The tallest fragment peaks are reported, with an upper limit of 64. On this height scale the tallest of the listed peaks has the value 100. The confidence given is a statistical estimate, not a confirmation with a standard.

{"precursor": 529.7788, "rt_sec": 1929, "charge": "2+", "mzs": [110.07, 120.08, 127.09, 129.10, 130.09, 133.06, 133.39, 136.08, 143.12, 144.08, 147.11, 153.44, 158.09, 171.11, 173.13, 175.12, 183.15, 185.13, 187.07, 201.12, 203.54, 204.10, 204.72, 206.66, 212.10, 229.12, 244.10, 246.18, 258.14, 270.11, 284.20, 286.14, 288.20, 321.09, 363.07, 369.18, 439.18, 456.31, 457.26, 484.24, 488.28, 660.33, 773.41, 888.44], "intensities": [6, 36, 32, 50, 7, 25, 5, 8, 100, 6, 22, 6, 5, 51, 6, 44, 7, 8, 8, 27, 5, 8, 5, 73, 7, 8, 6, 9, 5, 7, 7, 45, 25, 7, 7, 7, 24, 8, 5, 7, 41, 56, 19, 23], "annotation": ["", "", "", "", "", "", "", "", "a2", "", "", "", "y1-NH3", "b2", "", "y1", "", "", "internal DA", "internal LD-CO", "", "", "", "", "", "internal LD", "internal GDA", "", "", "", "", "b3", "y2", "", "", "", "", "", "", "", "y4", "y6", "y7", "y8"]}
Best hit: GLDLGDAELR
Est. probability: 0.99
Lower-ranked matches: n/a
Molecular formula: C44H75N13O17 | Calculated mass: 1057.5404 Da | Intensity explained: 52% | Bonds covered: 6 of 9 | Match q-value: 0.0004 | Protein match: Transcriptional regulator (PFDSM3638_00400, A0A5C0XM42) | Order taken from the database: G1-L2, G5-D6, A7-E8

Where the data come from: Taxon: Pyrococcus furiosus. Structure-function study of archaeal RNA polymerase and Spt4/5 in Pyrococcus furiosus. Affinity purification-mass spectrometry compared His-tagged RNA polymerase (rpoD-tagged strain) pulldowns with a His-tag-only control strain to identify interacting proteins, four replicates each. Conditions of this sample: material: His-tag affinity eluate from cell lysate; genotype: His-tagged rpoD (RNA polymerase subunit D); treatment: pulldown bait: His-tagged RNA polymerase; time: 12 hours growth; medium: half-strength SME with yeast extract, peptone, pyruvate; setting: 95 °C, anaerobic. Cleavage enzyme: trypsin. Analysis was carried out on Q Exactive HF.